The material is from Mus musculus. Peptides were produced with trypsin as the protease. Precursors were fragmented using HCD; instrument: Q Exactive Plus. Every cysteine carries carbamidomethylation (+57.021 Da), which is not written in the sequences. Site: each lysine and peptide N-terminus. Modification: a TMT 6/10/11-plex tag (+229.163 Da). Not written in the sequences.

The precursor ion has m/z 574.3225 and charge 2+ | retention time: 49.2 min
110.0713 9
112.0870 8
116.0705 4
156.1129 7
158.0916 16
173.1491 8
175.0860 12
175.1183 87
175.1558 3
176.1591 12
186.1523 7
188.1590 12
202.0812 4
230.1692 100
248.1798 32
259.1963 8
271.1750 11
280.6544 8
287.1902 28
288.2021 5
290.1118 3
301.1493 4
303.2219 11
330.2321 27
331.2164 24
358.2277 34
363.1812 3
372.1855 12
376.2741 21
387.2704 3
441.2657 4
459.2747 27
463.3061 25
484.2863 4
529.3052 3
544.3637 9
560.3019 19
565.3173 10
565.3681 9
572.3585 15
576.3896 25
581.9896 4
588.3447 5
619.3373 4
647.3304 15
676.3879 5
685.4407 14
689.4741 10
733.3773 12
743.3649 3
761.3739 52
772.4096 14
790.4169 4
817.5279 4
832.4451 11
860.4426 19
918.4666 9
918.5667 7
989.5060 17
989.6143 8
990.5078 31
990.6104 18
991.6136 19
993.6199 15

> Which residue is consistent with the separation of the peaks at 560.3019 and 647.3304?
The gap amounts to 87.0285; the matching residue is serine (S) at residue mass 87.0320.

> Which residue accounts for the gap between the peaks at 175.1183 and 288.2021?
With a residue mass of 113.0841, leucine or isoleucine (L/I) matches the gap of 113.0838.

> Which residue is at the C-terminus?
Arginine, R.

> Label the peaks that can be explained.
[(112.0870, "R-NH3 immonium"), (158.0916, "y1-NH3"), (175.1183, "y1"), (230.1692, "intact tag"), (259.1963, "a1"), (271.1750, "y2-NH3"), (287.1902, "b1"), (288.2021, "y2"), (301.1493, "SNV internal"), (330.2321, "a2"), (358.2277, "b2"), (387.2704, "y3"), (484.2863, "y4-NH3"), (560.3019, "b3"), (565.3173, "prec-H2O²⁺"), (588.3447, "y5"), (619.3373, "a4"), (647.3304, "b4"), (733.3773, "a5"), (743.3649, "b5-H2O"), (761.3739, "b5"), (772.4096, "y6-H2O"), (790.4169, "y6"), (832.4451, "a6"), (860.4426, "b6")]

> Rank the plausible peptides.
GAW[Oxidation]SNVLR
Confidence: very likely

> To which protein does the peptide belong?
ADP/ATP translocase 1 (Slc25a4, P48962), residues 273 to 280; the same sequence is also encoded elsewhere (other genes: 1).